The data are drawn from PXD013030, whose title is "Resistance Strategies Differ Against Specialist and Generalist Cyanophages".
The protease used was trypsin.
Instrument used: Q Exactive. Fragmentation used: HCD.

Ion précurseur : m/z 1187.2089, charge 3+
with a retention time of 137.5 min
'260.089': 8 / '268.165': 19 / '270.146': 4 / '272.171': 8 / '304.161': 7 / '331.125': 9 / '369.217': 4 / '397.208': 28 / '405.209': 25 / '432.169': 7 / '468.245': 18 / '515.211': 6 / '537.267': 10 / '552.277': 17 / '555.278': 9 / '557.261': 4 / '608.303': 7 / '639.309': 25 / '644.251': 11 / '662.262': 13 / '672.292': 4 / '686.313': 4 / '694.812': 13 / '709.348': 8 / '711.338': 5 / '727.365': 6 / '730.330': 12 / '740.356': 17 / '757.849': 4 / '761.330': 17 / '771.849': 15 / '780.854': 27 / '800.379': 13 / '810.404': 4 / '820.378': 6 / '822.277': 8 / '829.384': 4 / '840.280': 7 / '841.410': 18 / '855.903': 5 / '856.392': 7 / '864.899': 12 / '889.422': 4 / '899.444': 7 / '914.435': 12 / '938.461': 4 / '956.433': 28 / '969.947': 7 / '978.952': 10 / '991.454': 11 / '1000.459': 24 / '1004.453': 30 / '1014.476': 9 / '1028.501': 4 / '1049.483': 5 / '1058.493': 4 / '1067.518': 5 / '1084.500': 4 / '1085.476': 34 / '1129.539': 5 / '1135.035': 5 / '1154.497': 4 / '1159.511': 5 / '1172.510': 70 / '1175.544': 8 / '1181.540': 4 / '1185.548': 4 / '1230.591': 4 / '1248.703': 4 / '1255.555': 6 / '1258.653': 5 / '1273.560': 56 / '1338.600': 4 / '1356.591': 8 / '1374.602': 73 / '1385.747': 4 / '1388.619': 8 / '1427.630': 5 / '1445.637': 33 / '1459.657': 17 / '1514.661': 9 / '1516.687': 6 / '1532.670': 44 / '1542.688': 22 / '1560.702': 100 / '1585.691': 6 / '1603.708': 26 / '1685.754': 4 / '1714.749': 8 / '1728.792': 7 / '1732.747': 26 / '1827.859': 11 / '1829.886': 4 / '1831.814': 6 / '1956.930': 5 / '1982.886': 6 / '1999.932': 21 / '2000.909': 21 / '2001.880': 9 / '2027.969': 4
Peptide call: SD(+57.02)ATTEVKDPATDATPAVEASATTSEDTTSFTER
Reliability: toss-up, 45%
Could also be: (+57.02)-SDATTEVKDPATDATPAVEASATTSEDTTSFTER (long shot, 20%)
Localization is not certain.
Peak assignments, assuming the first:
mz,ion
260.089,b2
268.165,internal PAV
270.146,internal PAT
304.161,y2
331.125,b3
397.208,internal PAVE
405.209,y3
432.169,b4
468.245,internal PAVEA
515.211,b5-H2O
552.277,y4
555.278,internal PAVEAS
639.309,y5
644.251,b6-H2O
662.262,b6
694.812,b13(2+)
730.330,b14(2+)
740.356,y6
761.330,b7
771.849,b15-H2O(2+)
780.854,b15(2+)
820.378,b16-H2O(2+)
829.384,b16(2+)
841.410,y7
855.903,b17-H2O(2+)
856.392,b17-NH3(2+)
864.899,b17(2+)
889.422,b8
914.435,b18(2+)
956.433,y8
969.947,b19-H2O(2+)
978.952,b19(2+)
991.454,y19-H2O(2+)
1000.459,y19(2+)
1004.453,b9
1014.476,b20(2+)
1049.483,b21-NH3(2+)
1085.476,y9
1135.035,b23-H2O(2+)
1154.497,y10-H2O
1172.510,y10
1181.540,prec-NH3(3+)
1185.548,b24-H2O(2+)
1273.560,y11
1356.591,y12-H2O
1374.602,y12
1388.619,b13
1427.630,y13-H2O
1445.637,y13
1459.657,b14
1514.661,y14-H2O
1532.670,y14
1542.688,b15-H2O
1560.702,b15
1585.691,y15-H2O
1603.708,y15
1714.749,y16-H2O
1728.792,b17
1732.747,y16
1827.859,b18
1831.814,y17
1982.886,y19-NH3